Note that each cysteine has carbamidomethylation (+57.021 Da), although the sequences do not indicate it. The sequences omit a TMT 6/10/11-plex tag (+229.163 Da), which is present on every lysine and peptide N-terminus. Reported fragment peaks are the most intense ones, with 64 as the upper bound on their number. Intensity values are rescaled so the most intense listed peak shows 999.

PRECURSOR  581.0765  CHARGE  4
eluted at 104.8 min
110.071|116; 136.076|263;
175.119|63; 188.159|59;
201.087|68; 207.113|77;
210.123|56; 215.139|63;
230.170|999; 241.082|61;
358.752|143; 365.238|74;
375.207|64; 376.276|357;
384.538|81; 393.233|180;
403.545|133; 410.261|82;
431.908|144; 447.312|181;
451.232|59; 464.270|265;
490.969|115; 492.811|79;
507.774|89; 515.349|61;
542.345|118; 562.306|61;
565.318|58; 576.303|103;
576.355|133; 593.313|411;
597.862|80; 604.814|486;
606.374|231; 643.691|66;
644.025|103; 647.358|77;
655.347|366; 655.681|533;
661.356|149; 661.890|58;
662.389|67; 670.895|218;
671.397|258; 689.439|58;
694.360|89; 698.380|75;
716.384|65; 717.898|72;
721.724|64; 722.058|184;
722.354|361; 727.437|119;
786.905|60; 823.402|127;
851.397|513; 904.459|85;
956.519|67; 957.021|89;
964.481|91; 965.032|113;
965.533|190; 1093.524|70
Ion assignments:
230.170	whole tag
851.397	b5+
593.313	b3+
722.354	b4+
376.276	y1+
464.270	b2+
136.076	immonium Y
671.397	y9-NH3++ 13C
606.374	y8-NH3++
670.895	y9-NH3++
965.533	y14++ 13C
393.233	b1+
358.752	y4++
823.402	a5+
727.437	y10-NH3++
542.345	y7-NH3++
490.969	y10+++
965.032	y14++
644.025	y14+++ 13C
964.481	b6+
694.360	a4+
957.021	y14-NH3++ 13C
410.261	y8+++
492.811	y6-NH3++
365.238	a1+
1093.524	b7+
201.087	internal AE
956.519	y14-NH3++
643.691	y14+++
515.349	y2-NH3+
565.318	a3+
Match: YAEEELEQVREALRK [high, 99%]
Chemical formula: C96[13C]8H171N25[15N]2O32
Mass error: -1.0 ppm
Protein's organism: Mus musculus
Measured neutral mass: 2320.277 Da
Order taken from the database: Q8-E11, A12-R14

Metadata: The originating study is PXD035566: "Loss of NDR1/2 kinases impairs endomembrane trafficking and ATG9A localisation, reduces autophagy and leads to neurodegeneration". Taxon: Mus musculus. Sample details: strain: C57BL/6J background; material: hippocampus; time: postnatal day 20; extract: total proteome (phospho-enrichment flow-through), high-pH reversed-phase fraction; tmt mix: 5 control and 5 Ndr1/2 double knockout hippocampi; fraction: high-pH fraction 4. The proteins were cleaved with trypsin. MS instrument: Orbitrap Eclipse | fragmentation: HCD.